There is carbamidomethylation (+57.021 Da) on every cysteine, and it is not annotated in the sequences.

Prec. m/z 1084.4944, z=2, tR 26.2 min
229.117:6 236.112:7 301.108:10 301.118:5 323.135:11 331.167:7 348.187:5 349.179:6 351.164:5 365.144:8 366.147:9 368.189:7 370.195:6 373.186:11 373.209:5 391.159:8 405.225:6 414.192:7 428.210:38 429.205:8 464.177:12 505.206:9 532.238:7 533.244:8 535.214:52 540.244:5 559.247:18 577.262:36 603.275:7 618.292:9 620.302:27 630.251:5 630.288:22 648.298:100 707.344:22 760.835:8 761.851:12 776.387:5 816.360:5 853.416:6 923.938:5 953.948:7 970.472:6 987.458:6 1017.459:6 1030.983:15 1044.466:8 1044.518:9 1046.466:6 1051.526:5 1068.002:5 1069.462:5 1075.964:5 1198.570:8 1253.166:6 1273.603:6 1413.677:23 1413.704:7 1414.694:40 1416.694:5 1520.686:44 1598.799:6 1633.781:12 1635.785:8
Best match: not identified

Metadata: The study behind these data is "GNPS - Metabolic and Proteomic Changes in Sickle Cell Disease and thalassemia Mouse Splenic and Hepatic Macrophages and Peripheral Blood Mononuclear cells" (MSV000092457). The analysed material came from Mus musculus. Conditions of this sample: material: spleen macrophages; health: beta-thalassemia; genotype: Hbbth3/+ (heterozygous beta1/beta2 globin deletion). Digestion enzyme: trypsin. MS instrument: timsTOF Pro 2.